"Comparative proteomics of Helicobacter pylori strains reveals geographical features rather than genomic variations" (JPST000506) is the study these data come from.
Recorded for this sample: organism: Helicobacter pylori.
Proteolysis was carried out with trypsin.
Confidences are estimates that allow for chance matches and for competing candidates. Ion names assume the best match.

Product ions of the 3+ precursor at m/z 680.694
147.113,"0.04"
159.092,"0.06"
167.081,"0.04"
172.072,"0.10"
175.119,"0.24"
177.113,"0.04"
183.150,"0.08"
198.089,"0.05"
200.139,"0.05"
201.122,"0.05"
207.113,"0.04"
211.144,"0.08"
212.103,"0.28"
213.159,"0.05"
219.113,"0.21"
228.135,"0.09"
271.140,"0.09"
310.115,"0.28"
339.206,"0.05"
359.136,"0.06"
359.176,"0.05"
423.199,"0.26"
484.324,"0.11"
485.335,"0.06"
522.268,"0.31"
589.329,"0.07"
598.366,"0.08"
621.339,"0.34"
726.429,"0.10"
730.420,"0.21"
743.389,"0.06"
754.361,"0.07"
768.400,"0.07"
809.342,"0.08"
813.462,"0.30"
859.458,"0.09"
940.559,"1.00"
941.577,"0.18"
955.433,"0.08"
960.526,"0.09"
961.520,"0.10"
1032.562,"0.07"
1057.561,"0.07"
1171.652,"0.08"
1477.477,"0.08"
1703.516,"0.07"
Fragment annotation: 175.119 y1+; 484.324 y4+; 598.366 y5+; 726.429 y6+; 813.462 y7+; 960.526 y8+; 310.115 b2+; 423.199 b3+; 212.103 b3++; 522.268 b4+; 621.339 b5+; 768.400 b6+; 183.150 int PL-CO; 211.144 int PL; 213.159 int LV
Best candidate: [+57.0215]-DHLVVFTPNFSQNPLVR
Probability correct: 60%
Alternatives: DH[+57.0215]LVVFTPNFSQNPLVR (10%); other (30%)
Positional isomers that this scan does not fully resolve.